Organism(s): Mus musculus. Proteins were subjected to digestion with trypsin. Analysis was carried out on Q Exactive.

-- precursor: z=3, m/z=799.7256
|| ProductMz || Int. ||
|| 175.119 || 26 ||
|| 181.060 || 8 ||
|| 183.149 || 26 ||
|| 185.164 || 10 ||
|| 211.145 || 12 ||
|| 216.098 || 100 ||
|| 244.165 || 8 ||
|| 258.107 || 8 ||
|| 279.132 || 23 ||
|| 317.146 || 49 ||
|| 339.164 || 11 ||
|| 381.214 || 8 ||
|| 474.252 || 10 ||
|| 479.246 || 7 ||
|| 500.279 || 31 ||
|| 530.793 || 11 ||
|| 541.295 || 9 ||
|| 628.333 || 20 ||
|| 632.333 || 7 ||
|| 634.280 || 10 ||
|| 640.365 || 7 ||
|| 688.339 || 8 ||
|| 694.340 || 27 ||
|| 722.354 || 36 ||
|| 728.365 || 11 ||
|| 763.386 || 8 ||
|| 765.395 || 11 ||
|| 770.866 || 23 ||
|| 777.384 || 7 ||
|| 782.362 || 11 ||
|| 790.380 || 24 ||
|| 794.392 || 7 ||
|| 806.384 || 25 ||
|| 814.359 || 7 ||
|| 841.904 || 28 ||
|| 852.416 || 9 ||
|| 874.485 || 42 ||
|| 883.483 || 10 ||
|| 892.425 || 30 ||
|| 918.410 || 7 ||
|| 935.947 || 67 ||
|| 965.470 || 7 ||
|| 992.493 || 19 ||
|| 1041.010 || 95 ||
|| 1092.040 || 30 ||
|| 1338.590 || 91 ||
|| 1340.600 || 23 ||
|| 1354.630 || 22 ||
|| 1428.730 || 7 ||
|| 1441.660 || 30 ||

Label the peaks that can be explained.
y1 (175.119); y4 (500.279); y6 (628.333); y7 (765.395); y8 (852.416); y13 (1354.630); y14 (1441.660); y15++ (770.866); y16++ (806.384); y17++ (841.904); y18++ (892.425); y19++ (935.947); y20++ (992.493); y21++ (1041.010); y21+++ (694.340); b2 (216.098); b3 (317.146); internal PL-CO (183.149); internal PL (211.145); internal PLSTAA (541.295)

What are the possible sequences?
{"SQTPLSTAAVSSQDTASHGAPLDR": 0.99}